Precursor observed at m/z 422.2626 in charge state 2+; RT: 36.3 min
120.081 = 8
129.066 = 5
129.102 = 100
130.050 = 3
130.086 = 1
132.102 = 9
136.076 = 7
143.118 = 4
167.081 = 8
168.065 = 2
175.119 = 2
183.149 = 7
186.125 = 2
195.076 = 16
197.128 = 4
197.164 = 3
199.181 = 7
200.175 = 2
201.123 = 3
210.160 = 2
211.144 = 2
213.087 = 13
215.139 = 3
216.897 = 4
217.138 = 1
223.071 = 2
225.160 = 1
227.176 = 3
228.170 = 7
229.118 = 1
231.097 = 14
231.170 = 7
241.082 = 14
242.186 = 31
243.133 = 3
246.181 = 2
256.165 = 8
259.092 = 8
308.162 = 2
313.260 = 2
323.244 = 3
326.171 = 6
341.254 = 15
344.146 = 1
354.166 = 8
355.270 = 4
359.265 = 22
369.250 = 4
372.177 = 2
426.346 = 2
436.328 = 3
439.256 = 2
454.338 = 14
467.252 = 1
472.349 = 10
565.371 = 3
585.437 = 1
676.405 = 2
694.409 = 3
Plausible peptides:
1) EEILKVL | 98%
Modified residues: none
Elemental formula: C39H70N8O12
Monoisotopic mass: 842.5113 Da
Intensity explained: 31%
Backbone bonds with an ion: 5 of 6
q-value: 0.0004
Neutral mass: 842.511 Da
Specificity: one end was not made by the enzyme
Peak annotations: [(359.265, "y3"), (341.254, "y3-18"), (231.097, "a2"), (241.082, "b2-18"), (454.338, "y4-18"), (472.349, "y4"), (132.102, "y1"), (354.166, "b3-18"), (259.092, "b2"), (231.170, "y2"), (355.270, "int ILK"), (694.409, "b6-18"), (372.177, "b3"), (467.252, "b4-18"), (585.437, "y5")]

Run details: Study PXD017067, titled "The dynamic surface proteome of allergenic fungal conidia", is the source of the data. The enzyme used for digestion was trypsin. Instrument | Q Exactive.